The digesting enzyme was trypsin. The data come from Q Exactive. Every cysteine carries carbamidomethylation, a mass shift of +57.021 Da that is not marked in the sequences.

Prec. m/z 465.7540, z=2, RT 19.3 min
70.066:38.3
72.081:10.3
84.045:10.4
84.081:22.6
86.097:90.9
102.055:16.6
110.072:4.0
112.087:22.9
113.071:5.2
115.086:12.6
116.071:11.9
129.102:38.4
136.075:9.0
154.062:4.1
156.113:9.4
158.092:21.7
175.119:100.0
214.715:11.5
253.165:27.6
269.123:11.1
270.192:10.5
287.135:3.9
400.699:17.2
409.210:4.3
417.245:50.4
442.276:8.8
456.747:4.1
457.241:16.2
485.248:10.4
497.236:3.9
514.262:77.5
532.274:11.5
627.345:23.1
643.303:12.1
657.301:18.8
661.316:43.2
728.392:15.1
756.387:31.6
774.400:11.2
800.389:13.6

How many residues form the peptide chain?
7 amino acid residues.

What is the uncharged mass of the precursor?
929.493 Da, found by subtracting 1.00728 from the m/z and multiplying the difference by 2.

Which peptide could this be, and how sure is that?
LREDLER
Confidence in the match: very likely, 90%
Could also be: n/a

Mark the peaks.
y1 175.119
y3 417.245
y4 532.274
y5 661.316
y6^2 409.210
b2 270.192
b4 514.262
b5 627.345
b6 756.387
y1-17 158.092
y2-17 287.135
y5-18 643.303
y6-17 800.389
y6-17^2 400.699
b2-17 253.165
b4-17 497.236
a6 728.392
precursor-18^2 456.747
precursor-17^2 457.241
imm(E-18) 84.045
imm(L/I) 86.097
imm(E) 102.055
imm(R-17) 112.087

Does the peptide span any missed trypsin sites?
The sequence shows 1: after R2.